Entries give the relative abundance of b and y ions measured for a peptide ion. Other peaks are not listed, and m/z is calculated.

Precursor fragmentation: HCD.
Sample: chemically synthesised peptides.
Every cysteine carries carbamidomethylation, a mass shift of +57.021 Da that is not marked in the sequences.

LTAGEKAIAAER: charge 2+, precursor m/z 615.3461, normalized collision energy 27
- 175.119 26% "y1+"
- 215.139 21% "b2+"
- 375.199 8% "y3+"
- 444.251 11% "y8++"
- 446.236 25% "y4+"
- 472.240 13% "b5+"
- 472.762 32% "y9++"
- 508.280 100% "y10++"
- 558.804 91% "y11++"
- 559.320 61% "y5+"
- 600.335 6% "b6+"
- 630.357 63% "y6+"
- 671.372 13% "b7+"
- 758.452 52% "y7+"
- 784.456 12% "b8+"
- 887.495 14% "y8+"
- 944.516 39% "y9+"
- 1015.553 54% "y10+"
- 1055.573 13% "b11+"
- 1116.601 7% "y11+"

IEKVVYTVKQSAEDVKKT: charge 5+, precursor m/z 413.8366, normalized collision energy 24
- 120.066 5% "y1+"
- 238.166 100% "y4++"
- 243.134 6% "b2+"
- 248.160 7% "y2+"
- 285.186 3% "b5++"
- 295.679 6% "y5++"
- 335.845 2% "y9+++"
- 360.200 3% "y6++"
- 366.718 2% "b6++"
- 371.229 3% "b3+"
- 376.255 13% "y3+"
- 378.544 4% "y10+++"
- 395.719 4% "y7++"
- 411.566 7% "y11+++"
- 417.242 2% "b7++"
- 439.235 12% "y8++"
- 445.249 28% "y12+++"
- 470.297 9% "b4+"
- 475.324 3% "y4+"
- 492.608 1% "b13+++"
- 499.603 33% "y13+++"
- 503.264 6% "y9++"
- 530.951 3% "b14+++"
- 532.626 7% "y14+++"
- 565.649 6% "y15+++"
- 567.312 10% "y10++"
- 569.366 6% "b5+"
- 590.351 5% "y5+"
- 608.347 4% "y16+++"
- 616.846 7% "y11++"
- 638.369 1% "b11++"
- 667.370 7% "y12++"
- 673.888 2% "b12++"
- 719.393 3% "y6+"
- 732.429 1% "b6+"
- 738.409 1% "b13++"
- 748.901 7% "y13++"
- 833.477 2% "b7+"
- 932.545 1% "b8+"

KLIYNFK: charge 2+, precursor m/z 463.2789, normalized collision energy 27
- 147.113 10% "y1+"
- 242.186 10% "b2+"
- 294.181 10% "y2+"
- 355.270 7% "b3+"
- 408.224 14% "y3+"
- 518.334 2% "b4+"
- 571.287 33% "y4+"
- 632.377 2% "b5+"
- 684.372 100% "y5+"
- 779.445 6% "b6+"
- 797.456 96% "y6+"

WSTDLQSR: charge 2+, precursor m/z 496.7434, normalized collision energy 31
- 175.119 10% "y1+"
- 262.151 36% "y2+"
- 274.119 12% "b2+"
- 309.664 1% "y5++"
- 375.166 5% "b3+"
- 390.210 33% "y3+"
- 503.294 44% "y4+"
- 618.321 39% "y5+"
- 719.368 97% "y6+"
- 806.400 100% "y7+"

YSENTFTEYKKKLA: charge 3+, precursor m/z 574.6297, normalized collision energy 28
- 203.139 3% "y2+"
- 251.103 23% "b2+"
- 331.234 4% "y3+"
- 375.747 4% "y6++"
- 459.329 4% "y4+"
- 490.792 5% "y8++"
- 564.327 9% "y9++"
- 587.424 2% "y5+"
- 614.850 11% "y10++"
- 671.872 24% "y11++"
- 696.328 1% "b11++"
- 736.393 66% "y12++"
- 750.487 3% "y6+"
- 779.909 100% "y13++"
- 879.530 2% "y7+"
- 980.578 4% "y8+"
- 1127.646 2% "y9+"

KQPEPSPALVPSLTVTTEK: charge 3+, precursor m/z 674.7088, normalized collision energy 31
- 147.113 5% "y1+"
- 257.161 2% "b2+"
- 276.155 2% "y2+"
- 334.174 1% "b6++"
- 377.203 3% "y3+"
- 382.701 7% "b7++"
- 418.219 11% "b8++"
- 474.761 11% "b9++"
- 478.251 12% "y4+"
- 483.256 5% "b4+"
- 488.271 46% "y9++"
- 524.295 3% "b10++"
- 537.806 2% "y10++"
- 577.319 7% "y5+"
- 667.341 9% "b6+"
- 678.367 13% "y6+"
- 791.451 15% "y7+"
- 835.431 44% "b8+"
- 878.483 15% "y8+"
- 948.515 46% "b9+"
- 975.536 100% "y9+"
- 1047.583 20% "b10+"
- 1074.604 5% "y10+"
- 1187.688 1% "y11+"

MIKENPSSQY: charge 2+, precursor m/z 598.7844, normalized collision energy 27
- 182.081 26% "y1+"
- 245.132 100% "b2+"
- 310.140 5% "y2+"
- 373.227 46% "b3+"
- 397.172 1% "y3+"
- 400.702 2% "b7++"
- 444.218 4% "b8++"
- 476.722 27% "y8++"
- 484.204 7% "y4+"
- 502.269 16% "b4+"
- 508.247 6% "b9++"
- 533.264 1% "y9++"
- 581.257 25% "y5+"
- 616.312 5% "b5+"
- 695.299 50% "y6+"
- 713.365 2% "b6+"
- 800.397 11% "b7+"
- 824.342 82% "y7+"
- 887.429 12% "b8+"
- 952.437 54% "y8+"
- 1015.488 19% "b9+"

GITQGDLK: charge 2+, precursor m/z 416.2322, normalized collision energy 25
- 147.113 4% "y1+"
- 171.113 24% "b2+"
- 260.197 20% "y2+"
- 272.160 5% "b3+"
- 331.179 27% "y6++"
- 375.224 1% "y3+"
- 387.721 1% "y7++"
- 432.245 17% "y4+"
- 560.304 13% "y5+"
- 661.352 100% "y6+"

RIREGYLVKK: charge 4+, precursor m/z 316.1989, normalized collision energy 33
- 147.113 22% "y1+"
- 187.642 2% "y3++"
- 213.650 12% "b3++"
- 270.192 6% "b2+"
- 275.208 27% "y2+"
- 278.172 33% "b4++"
- 306.682 100% "b5++"
- 388.214 54% "b6++"
- 426.294 1% "b3+"
- 444.756 9% "b7++"
- 487.360 1% "y4+"
- 555.336 1% "b4+"
- 612.358 10% "b5+"
- 775.421 7% "b6+"
- 888.505 1% "b7+"

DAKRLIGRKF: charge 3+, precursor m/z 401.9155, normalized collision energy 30
- 166.086 17% "y1+"
- 187.071 7% "b2+"
- 236.137 5% "b4++"
- 292.679 2% "b5++"
- 294.181 2% "y2+"
- 310.698 2% "y5++"
- 349.221 1% "b6++"
- 367.240 7% "y6++"
- 445.290 20% "y7++"
- 450.282 4% "y3+"
- 455.783 2% "b8++"
- 471.267 1% "b4+"
- 507.304 33% "y4+"
- 509.338 100% "y8++"
- 519.830 6% "b9++"
- 544.856 34% "y9++"
- 584.352 1% "b5+"
- 620.388 6% "y5+"
- 733.472 5% "y6+"